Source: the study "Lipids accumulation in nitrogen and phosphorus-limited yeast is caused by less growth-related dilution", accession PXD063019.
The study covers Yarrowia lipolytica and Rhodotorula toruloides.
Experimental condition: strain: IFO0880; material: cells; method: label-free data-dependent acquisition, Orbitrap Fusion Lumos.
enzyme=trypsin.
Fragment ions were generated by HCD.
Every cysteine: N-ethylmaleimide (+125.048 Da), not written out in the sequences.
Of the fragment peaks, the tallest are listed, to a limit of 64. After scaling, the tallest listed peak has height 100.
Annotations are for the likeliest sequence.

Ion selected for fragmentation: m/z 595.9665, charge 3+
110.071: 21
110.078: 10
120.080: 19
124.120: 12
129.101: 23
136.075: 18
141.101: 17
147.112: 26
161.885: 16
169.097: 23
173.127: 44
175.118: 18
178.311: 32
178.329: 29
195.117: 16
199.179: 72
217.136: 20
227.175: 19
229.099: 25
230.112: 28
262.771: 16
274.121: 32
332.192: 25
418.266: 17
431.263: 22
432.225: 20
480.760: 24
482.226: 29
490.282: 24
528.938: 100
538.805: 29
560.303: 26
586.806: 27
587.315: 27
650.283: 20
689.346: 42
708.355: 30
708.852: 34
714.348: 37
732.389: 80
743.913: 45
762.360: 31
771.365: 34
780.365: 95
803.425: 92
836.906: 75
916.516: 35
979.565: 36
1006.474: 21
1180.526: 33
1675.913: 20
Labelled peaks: 147.112 (y1) | 332.192 (y3) | 431.263 (y4) | 560.303 (y5) | 689.346 (y6) | 1006.474 (y9) | 1180.526 (y11) | 780.365 (y14++) | 836.906 (y15++) | 227.175 (b2) | 129.101 (y1-H2O) | 650.283 (y12-H2O++) | 771.365 (y14-H2O++) | 199.179 (a2) | 110.071 (imm H)
Possible identities:
- LLELHSSSTEEEVGQK (confidence 99%)
Mods: none
Theoretical neutral mass: 1784.8792 Da
Matched intensity: 33%
Bond coverage: 9 of 15
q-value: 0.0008
Protein match: Small ribosomal subunit protein eS1 (RPS1, A0A0K3CND8)
Location: 247-262
Order taken from the database: E3-H5, S8-E10, G14-Q15